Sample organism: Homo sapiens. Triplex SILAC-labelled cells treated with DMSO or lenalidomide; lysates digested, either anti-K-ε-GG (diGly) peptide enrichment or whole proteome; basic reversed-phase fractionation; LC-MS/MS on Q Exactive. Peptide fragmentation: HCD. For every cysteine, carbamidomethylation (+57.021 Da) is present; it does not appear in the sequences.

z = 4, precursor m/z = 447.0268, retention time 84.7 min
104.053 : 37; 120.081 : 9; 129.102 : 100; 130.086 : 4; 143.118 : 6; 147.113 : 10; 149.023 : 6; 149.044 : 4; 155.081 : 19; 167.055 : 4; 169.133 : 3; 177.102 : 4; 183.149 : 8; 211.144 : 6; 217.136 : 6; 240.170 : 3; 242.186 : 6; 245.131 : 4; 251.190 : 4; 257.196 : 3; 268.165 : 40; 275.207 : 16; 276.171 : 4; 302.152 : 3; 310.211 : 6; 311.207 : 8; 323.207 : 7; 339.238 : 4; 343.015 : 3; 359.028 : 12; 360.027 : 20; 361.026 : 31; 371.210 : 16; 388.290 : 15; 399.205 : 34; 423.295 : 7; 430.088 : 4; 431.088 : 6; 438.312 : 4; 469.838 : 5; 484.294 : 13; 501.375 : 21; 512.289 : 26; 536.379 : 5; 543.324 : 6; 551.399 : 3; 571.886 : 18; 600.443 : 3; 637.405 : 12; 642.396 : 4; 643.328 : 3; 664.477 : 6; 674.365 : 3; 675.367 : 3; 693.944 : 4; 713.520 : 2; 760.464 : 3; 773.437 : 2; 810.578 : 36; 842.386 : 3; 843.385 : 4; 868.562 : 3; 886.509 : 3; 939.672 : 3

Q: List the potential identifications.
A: PGLMLMGFKPLVLLKK
Probability correct: 99%
Close rivals: none in contention

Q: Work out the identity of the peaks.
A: 147.113 y1, 275.207 y2, 388.290 y3, 501.375 y4, 251.190 y4 2+, 600.443 y5, 713.520 y6, 810.578 y7, 469.838 y8 2+, 571.886 y10 2+, 637.405 y11 2+, 693.944 y12 2+, 155.081 b2, 268.165 b3, 399.205 b4, 512.289 b5, 643.328 b6, 129.102 y1-H2O, 130.086 y1-NH3, 257.196 y2-H2O, 240.170 a3, 371.210 a4, 484.294 a5, 183.149 int(PL-CO), 211.144 int(PL), 217.136 int(LM-CO), 242.186 int(LK), 245.131 int(LM), 276.171 int(FK), 302.152 int(GLM), 310.211 int(PLV), 339.238 int(KPL), 423.295 int(PLVL), 536.379 int(PLVLL), 664.477 int(PLVLLK), 104.053 imm. M, 120.081 imm. F

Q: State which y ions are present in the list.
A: y1, y2, y3, y4, y5, y6, y7, y8, y10, y11 and y12.